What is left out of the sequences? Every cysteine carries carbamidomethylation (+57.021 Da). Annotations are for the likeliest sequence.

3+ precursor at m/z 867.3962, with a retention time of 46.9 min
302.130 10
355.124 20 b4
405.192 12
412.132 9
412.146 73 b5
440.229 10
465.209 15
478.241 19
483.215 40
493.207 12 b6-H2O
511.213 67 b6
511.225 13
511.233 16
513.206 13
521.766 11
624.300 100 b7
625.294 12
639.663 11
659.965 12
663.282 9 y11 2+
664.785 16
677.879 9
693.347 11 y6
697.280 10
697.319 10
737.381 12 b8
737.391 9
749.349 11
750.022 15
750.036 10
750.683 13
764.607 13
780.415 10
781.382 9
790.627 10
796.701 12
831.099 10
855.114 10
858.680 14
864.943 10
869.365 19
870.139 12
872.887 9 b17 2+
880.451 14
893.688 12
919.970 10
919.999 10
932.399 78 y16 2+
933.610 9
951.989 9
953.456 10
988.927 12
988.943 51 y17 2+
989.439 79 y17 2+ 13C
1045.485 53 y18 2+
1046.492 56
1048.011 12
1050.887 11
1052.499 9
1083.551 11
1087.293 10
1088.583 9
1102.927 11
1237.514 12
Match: [Gln->pyro-Glu]-QGADGVIIGACHLGDCHYVEGNFK
ID confidence: 90%
PTMs: cyclisation to pyroglutamate on the N-terminus; Chemical formula: C112H166N32O36S2; Error: +3.2 ppm; Matched intensity: 46%; Cleavages seen: 8 of 23; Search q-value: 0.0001; Taxon: Candidatus Lokiarchaeum; Order not fixed by the main ion series: Q1-D4, G9-L13, G14-H17, V19-K24

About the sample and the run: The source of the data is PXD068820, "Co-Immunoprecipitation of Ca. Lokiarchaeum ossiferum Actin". The sample material stems from Candidatus Lokiarchaeum ossiferum. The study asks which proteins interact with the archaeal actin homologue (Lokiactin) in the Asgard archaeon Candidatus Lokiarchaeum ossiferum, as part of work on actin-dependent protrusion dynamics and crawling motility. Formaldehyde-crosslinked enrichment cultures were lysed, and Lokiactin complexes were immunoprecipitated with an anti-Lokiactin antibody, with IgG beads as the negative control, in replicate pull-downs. Sample details: material: formaldehyde-crosslinked cell lysate; treatment: anti-Lokiactin antibody pull-down; extract: immunoprecipitation, on-bead digest. Digestion protease: trypsin. For these measurements the instrument was timsTOF HT.